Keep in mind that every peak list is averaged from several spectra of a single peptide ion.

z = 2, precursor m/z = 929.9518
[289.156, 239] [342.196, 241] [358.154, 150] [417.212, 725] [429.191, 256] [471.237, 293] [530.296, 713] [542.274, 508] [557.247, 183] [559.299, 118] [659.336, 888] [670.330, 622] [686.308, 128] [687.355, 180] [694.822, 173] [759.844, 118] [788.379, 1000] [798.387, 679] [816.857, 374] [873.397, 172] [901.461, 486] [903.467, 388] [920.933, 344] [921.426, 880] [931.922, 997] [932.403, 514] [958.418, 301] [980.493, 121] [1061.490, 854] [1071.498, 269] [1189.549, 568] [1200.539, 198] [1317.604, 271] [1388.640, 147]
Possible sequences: {"ILDEAQQC[Carbamidomethyl]IEELQNR": "99%"}
Modified residues: carbamidomethylation on C8; Chemical formula: C76H127N23O29S; Theoretical neutral mass: 1857.8891 Da; Backbone bonds with an ion: 13 of 14
Matched peaks: 289.156 -> y2+ | 342.196 -> b3+ | 358.154 -> internal-LDE | 417.212 -> y3+ | 429.191 -> internal-LDEA | 471.237 -> b4+ | 530.296 -> y4+ | 542.274 -> b5+ | 659.336 -> y5+ | 670.330 -> b6+ | 686.308 -> y11-NH3++ | 694.822 -> y11++ | 788.379 -> y6+ | 798.387 -> b7+ | 816.857 -> y13++ | 873.397 -> y14++ | 901.461 -> y7+ | 920.933 -> prec-H2O++ | 921.426 -> prec-NH3++ | 958.418 -> b8+ | 1061.490 -> y8+ | 1071.498 -> b9+ | 1189.549 -> y9+ | 1200.539 -> b10+ | 1317.604 -> y10+ | 1388.640 -> y11+

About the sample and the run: Species sampled: Zea mays. Fragmented using CID.